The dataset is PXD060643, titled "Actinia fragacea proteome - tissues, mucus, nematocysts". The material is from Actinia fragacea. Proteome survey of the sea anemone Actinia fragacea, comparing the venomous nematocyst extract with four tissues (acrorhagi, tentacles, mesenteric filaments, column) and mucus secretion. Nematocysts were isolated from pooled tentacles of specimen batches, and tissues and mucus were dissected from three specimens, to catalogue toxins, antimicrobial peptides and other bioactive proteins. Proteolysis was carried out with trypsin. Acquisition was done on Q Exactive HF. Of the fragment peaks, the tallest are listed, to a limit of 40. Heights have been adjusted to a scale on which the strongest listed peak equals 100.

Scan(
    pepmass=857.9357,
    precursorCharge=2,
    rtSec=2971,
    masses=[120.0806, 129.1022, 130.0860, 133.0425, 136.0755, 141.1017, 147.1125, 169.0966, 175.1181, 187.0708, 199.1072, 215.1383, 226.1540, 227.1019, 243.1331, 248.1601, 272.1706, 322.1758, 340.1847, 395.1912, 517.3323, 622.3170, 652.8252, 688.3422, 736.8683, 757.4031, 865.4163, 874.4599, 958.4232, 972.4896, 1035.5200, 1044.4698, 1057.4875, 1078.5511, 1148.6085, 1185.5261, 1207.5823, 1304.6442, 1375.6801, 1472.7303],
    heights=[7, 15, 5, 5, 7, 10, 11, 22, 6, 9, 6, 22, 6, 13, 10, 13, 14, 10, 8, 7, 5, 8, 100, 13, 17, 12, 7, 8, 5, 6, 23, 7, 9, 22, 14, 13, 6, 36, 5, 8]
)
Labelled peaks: y1 147.11, y2 248.16, y5 517.33, y8 874.46, y10 1078.55, y11 1207.58, y12 1304.64, y12++ 652.83, y13 1375.68, y13++ 688.34, y14 1472.73, y14++ 736.87, b2 243.13, b3 340.18, y1-H2O 129.10, y1-NH3 130.09, b3-H2O 322.18, a2 215.14, internal PA-CO 141.10, internal PA 169.10, internal EG 187.07, internal PE-CO 199.11, internal PE 227.10, internal PAPE 395.19, immonium F 120.08
Top hit: EIPAPEGFNQDVAVTK 0.99
Modified residues: none; Formula: C76H119N19O26; Theoretical neutral mass: 1713.8574 Da; Mass error: -0.3 ppm; Explained intensity: 73%; Cleavages seen: 9 of 15; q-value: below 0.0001